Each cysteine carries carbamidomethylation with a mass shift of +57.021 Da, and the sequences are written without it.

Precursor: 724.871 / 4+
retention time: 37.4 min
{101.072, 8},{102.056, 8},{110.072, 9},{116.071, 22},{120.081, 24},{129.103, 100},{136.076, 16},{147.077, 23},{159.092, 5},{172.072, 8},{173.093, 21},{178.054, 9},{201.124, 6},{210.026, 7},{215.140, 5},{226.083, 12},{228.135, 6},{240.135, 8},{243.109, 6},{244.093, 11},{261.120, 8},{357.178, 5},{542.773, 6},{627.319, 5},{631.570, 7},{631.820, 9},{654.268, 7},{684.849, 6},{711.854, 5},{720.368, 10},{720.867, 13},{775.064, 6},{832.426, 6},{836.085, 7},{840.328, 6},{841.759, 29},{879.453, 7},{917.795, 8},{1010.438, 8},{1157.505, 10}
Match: KEEAARAQAELNGAKEEAARAQAELNGA
Est. probability: 0.90
Could also be: nothing close
Modifications: none
Calculated monoisotopic mass: 2895.4435 Da
Share of listed intensity explained: 33%
Bond coverage: 7 of 27
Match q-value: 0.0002
Assigned peaks:
ion	m/z
Imm-Q	101.072
Imm-E	102.056
y2	147.077
b2-H2O	240.135
y3-H2O	243.109
y3-NH3	244.093
y3	261.120
y4-NH3	357.178
b10²⁺	542.773
b13²⁺	684.849
b14-NH3²⁺	711.854
b14²⁺	720.368
b14²⁺ isotope	720.867
b22³⁺	775.064
b24³⁺	841.759
b25³⁺	879.453

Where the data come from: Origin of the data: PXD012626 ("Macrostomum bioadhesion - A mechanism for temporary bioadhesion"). Organism: Macrostomum lignano. The peptides come from proteins digested with Lys-N. MS instrument: Q Exactive | fragmentation: HCD.